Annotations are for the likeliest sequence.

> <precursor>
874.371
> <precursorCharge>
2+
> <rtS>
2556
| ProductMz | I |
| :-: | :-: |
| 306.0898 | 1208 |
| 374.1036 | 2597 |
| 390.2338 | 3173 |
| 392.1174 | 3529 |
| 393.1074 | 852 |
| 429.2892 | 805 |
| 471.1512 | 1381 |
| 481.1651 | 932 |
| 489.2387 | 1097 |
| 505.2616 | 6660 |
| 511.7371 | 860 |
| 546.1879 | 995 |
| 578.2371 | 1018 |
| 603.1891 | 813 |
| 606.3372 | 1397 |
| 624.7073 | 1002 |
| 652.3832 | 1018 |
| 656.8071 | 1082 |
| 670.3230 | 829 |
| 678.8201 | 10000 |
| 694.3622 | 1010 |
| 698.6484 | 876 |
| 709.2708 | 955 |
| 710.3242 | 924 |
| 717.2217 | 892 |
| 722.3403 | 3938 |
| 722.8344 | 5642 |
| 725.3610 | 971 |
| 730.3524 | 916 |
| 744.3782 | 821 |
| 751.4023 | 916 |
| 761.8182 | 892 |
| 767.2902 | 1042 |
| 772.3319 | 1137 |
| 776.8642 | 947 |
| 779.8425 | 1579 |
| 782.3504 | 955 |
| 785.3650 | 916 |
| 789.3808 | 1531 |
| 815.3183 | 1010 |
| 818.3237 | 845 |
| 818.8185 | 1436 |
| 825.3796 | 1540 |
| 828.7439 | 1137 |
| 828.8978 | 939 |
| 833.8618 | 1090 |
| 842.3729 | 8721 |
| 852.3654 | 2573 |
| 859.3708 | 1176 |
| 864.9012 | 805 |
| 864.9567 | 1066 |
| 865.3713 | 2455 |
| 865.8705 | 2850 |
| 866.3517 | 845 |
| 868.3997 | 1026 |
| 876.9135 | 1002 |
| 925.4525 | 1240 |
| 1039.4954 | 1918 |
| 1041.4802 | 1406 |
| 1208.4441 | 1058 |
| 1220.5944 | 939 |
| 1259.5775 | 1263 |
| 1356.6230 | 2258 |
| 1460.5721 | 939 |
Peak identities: y3+ +KDK (390.2338), y4+ +D (505.2616), y6+ +FV (751.4023), y7+ +C[Propionamide] (925.4525), y8+ +N (1039.4954), y10+ +GY (1259.5775), y11+ +P (1356.6230), y11++ (678.8201), y12++ +S (722.3403), y13++ +D (779.8425), b3+ +[Acetyl]-M[Oxidation]DS (392.1174), b5+ +PG (546.1879), y8-NH3++ (511.7371), b3-H2O+ (374.1036), b4-H2O+ (471.1512), prec-CH4SO++ (842.3729), prec-H2O++ (865.3713), prec-NH3++ (865.8705)
Peptide: [Acetyl]-M[Oxidation]DSPGYNC[Propionamide]FVDKDK (very high, 99%)
Modifications: acetylation on the N-terminus, oxidation on M1 and propionamide on C8 | Formula: C74H110N18O27S2 | Monoisotopic mass: 1746.7229 Da | Intensity explained: 51% | Backbone bonds with an ion: 10 of 13 | Protein: TBC1 domain family member 24 (TBC1D24, Q9ULP9) | Species: Homo sapiens | Observed mass: 1746.727 Da

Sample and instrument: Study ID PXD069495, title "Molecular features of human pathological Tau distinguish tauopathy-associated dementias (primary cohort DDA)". The sample analysed here came from Homo sapiens. Peptides were generated by digestion with trypsin. The experiment used timsTOF Pro as its mass spectrometer.